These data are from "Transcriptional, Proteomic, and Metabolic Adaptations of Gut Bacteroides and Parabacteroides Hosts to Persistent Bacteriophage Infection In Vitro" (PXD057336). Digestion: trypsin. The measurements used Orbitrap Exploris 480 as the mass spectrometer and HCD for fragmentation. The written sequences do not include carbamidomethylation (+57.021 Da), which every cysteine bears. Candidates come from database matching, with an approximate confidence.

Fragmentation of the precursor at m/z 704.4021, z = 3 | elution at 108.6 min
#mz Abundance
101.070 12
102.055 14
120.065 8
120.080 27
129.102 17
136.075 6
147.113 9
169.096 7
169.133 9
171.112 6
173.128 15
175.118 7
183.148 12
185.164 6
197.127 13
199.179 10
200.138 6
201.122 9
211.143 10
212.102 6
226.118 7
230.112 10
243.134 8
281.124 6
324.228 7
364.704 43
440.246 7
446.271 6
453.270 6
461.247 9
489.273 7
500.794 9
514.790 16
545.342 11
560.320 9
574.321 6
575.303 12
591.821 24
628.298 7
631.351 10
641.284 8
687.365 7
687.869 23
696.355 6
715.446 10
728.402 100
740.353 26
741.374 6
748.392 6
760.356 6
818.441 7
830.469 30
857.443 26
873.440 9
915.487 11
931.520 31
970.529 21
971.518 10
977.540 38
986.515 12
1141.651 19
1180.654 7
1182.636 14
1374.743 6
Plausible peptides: {"ISNLKDFLPILEPAVQTGR": "firm"}
Chemical formula: C96H159N25O28
Cleavages seen: 11 of 18
Measured neutral mass: 2110.184 Da
Peak identities:
* 101.07 = immonium Q
* 102.06 = immonium E
* 120.08 = immonium F
* 169.10 = int PA
* 171.11 = int AV
* 173.13 = a2+
* 175.12 = y1+
* 183.15 = int LP-CO
* 201.12 = b2+
* 211.14 = int LP
* 212.10 = int QT-H2O
* 230.11 = int QT
* 243.13 = int LE
* 324.23 = int LPI
* 364.70 = y7++
* 453.27 = int PILE
* 461.25 = y4+
* 514.79 = b9++
* 560.32 = y5+
* 631.35 = y6+
* 728.40 = y7+
* 818.44 = b7+
* 857.44 = y8+
* 931.52 = b8+
* 970.53 = y9+
* 1141.65 = b10+
* 1180.65 = y11+